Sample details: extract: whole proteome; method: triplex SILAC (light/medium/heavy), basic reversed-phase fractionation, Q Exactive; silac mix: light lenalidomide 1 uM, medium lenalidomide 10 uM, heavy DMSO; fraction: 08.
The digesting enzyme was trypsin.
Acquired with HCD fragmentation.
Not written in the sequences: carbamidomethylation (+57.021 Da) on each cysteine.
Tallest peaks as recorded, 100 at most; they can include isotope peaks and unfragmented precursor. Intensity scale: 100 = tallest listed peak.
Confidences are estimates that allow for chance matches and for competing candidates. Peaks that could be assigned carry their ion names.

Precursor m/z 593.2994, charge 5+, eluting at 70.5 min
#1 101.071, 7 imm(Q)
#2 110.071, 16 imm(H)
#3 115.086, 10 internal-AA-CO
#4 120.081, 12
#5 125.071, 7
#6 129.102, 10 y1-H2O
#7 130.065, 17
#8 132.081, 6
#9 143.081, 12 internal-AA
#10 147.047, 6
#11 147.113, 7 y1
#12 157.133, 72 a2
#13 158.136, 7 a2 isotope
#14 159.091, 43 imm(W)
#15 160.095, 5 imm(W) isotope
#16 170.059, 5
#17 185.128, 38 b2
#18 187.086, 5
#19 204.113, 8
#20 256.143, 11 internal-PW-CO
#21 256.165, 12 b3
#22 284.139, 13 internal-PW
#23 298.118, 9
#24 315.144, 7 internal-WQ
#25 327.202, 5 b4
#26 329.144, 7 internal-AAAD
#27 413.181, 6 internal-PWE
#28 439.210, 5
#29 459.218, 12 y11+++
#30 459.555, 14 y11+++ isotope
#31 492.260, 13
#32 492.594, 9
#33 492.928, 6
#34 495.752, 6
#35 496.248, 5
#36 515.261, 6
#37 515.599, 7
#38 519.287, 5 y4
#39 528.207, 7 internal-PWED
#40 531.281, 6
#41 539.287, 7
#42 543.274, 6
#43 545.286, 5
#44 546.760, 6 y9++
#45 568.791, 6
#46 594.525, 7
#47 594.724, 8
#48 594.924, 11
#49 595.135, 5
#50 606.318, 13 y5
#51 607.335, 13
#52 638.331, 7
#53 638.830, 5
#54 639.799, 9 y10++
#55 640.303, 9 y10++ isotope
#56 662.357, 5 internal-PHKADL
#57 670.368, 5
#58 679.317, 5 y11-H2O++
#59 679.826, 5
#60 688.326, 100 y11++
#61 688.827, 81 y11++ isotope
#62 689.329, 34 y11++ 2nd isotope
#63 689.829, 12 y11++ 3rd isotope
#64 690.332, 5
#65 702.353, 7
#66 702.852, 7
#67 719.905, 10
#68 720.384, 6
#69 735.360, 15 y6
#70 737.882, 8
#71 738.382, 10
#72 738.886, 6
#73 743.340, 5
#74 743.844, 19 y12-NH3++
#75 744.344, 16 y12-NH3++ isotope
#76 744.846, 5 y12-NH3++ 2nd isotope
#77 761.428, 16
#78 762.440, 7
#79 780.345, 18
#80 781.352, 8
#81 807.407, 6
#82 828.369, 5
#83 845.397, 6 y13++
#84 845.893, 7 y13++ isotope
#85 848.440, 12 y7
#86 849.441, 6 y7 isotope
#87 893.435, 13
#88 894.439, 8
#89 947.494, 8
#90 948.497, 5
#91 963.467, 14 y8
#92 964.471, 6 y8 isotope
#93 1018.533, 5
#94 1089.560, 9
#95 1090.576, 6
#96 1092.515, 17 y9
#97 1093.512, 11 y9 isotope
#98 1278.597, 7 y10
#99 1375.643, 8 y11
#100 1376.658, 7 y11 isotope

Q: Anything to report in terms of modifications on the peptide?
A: None to report.

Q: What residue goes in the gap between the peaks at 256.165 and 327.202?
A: Between the peaks lies a gap of 71.037, matching alanine (A), for which the residue mass is 71.037.

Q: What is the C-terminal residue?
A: Lysine, symbol K.

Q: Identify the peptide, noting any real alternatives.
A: ALAAADPHKADLVWQPWEDLESSREK
Probability correct: 0.98